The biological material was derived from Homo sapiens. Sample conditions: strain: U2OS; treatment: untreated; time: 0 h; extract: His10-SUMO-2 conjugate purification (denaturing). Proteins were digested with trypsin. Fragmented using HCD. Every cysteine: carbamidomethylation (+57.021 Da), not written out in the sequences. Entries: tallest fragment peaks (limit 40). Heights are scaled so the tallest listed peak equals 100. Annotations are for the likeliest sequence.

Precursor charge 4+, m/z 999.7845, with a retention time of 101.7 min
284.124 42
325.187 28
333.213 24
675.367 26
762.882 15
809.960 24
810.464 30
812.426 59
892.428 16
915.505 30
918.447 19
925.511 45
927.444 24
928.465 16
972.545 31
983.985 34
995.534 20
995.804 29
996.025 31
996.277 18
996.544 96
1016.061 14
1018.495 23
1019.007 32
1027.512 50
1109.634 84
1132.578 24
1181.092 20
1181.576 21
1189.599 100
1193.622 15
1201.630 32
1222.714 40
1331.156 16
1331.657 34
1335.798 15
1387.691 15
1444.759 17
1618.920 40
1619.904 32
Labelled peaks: 333.213 y3 | 675.367 y6 | 812.426 y7 | 925.511 y8 | 996.544 y9 | 1109.634 y10 | 1222.714 y11 | 1335.798 y12 | 1618.920 y15 | 809.960 y15++ | 915.505 b7 | 1201.630 b10 | 762.882 b13++ | 927.444 b17++ | 983.985 b18++ | 1027.512 b19++ | 1132.578 b21++ | 1189.599 b22++ | 1331.156 b25++ | 1387.691 b26++ | 918.447 b17-H2O++ | 1018.495 b19-H2O++ | 1181.092 b22-NH3++ | 995.534 precursor-NH3++++ | 284.124 internal PGE | 325.187 internal PLN | 810.464 y15++ 13C | 1331.657 b25++ 13C
Interpretation: (carb)-EVFNRLLGTQHGEGNSALSPLNPGELLIALHNIDSVK (very likely)
Mods: carbamylation on the N-terminus
Theoretical neutral mass: 3995.0865 Da
Error: +5.6 ppm
Intensity explained: 79%
Cleavages seen: 16 of 36
Protein: Symplekin (SYMPK, Q92797)
Position in protein: 920-956
Taxon: Homo sapiens
Measured neutral mass: 3995.109 Da